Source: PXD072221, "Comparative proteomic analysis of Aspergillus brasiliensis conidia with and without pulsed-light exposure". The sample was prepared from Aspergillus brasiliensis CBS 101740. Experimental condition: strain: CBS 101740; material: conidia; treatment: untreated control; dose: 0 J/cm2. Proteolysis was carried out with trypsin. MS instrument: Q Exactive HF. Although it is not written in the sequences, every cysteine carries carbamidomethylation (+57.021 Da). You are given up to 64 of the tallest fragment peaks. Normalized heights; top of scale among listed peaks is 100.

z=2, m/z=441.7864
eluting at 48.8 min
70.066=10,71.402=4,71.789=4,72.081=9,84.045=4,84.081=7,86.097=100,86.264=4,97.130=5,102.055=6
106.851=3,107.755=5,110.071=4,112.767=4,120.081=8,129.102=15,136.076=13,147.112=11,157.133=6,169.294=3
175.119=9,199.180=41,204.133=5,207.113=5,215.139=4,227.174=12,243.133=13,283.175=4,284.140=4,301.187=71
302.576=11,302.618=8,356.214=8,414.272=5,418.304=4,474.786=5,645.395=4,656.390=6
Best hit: ILEIIPGK - 0.99
Formula: C42H75N9O11
Share of listed intensity explained: 73%
Bond coverage: 6 of 7
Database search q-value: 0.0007
Protein: Transaldolase (ASPBRDRAFT_175619, A0A1L9ULK4)
Species: Aspergillus brasiliensis
Observed mass: 881.558 Da
What each peak is: 86.097 immonium L/I; 301.187 y3; 199.180 a2; 129.102 y1-H2O; 243.133 int. LE; 227.174 b2; 147.112 y1; 70.066 immonium P; 356.214 b3; 84.081 immonium K-NH3; 656.390 y6; 102.055 immonium E; 414.272 y4; 204.133 y2; 84.045 immonium E-H2O; 215.139 int. LE-CO; 283.175 y3-H2O